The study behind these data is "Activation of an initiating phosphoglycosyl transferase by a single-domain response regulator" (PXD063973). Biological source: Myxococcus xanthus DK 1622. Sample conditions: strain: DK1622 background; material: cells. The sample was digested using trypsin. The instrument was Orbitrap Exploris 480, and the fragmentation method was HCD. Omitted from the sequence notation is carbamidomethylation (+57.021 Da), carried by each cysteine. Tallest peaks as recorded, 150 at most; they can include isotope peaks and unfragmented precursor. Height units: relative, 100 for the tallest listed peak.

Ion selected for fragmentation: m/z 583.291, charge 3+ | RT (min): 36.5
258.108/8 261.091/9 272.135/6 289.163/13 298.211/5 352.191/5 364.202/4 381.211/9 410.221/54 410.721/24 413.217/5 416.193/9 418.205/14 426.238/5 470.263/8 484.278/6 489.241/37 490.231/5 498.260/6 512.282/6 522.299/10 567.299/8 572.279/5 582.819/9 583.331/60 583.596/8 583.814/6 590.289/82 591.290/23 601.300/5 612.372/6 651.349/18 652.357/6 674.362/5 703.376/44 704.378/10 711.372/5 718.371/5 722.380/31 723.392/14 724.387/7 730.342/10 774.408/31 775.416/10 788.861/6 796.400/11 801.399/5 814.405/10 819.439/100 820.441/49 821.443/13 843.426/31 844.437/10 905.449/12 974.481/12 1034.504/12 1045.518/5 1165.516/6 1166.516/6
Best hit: ILAGEVMEMALTAENR
Chance of being right: 90%
Next best: -
Modified residues: none
Chemical formula: C73H126N20O25S2
Matched intensity: 43%
Bond coverage: 11 of 15
Neutral mass: 1746.851 Da
Matched peaks: 289.16 y2; 418.21 y3; 489.24 y4; 590.29 y5; 703.38 y6; 352.19 y6^2+; 774.41 y7; 905.45 y8; 1034.50 y9; 1165.52 y10; 298.21 b3; 484.28 b5; 843.43 b8; 974.48 b9; 1045.52 b10; 272.14 y2-NH3; 572.28 y5-H2O; 258.11 internal AGE; 261.09 internal ME; 591.29 y5 isotope; 704.38 y6 isotope; 775.42 y7 isotope; 844.44 b8 isotope; 1166.52 y10 isotope
Probably co-isolated: TQWPTLSLPAETFVR, charge 3, m/z 582.65; its peaks: 416.19 b3; 651.35 y5; 722.38 y6; 819.44 y7